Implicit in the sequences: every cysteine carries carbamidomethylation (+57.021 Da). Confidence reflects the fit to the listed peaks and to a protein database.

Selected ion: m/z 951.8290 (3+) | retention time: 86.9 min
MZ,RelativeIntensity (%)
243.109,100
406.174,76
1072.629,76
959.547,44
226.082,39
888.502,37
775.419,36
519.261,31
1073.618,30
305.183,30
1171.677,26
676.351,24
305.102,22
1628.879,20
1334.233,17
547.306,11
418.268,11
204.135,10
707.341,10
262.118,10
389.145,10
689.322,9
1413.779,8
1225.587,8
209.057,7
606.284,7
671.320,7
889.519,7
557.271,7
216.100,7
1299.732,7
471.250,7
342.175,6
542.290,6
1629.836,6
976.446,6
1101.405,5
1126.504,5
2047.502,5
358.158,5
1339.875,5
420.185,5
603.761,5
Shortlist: {"NQYLSTASFNVSQNQVLAIVEELTGK": "99%"}
Calculated mass: 2852.4556 Da | Precursor mass error: +3.4 ppm | Share of listed intensity explained: 82% | Bonds covered: 19 of 25 | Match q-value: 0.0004 | Precursor neutral mass: 2852.465 Da | Residues whose order the peaks leave open: N1-Q2, A7-N10, S12-Q13, G25-K26
Peak annotations: y2 204.135, y3 305.183, y4 418.268, y5 547.306, y6 676.351, y7 775.419, y8 888.502, y9 959.547, y10 1072.629, y11 1171.677, y12 1299.732, y13 1413.779, y15 1628.879, b2 243.109, b3 406.174, b4 519.261, b5 606.284, b6 707.341, b10 1126.504, b11 1225.587, b2-NH3 226.082, b3-NH3 389.145, b6-H2O 689.322, int. SQ 216.100, int. FN 262.118, int. NQV 342.175, int. VEE 358.158, int. ASFN 420.185

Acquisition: Source species: Sordaria macrospora. The sample: genotype: wild type; medium: SWG medium. The digest was prepared with trypsin. Instrument = Q Exactive HF; fragmentation = HCD.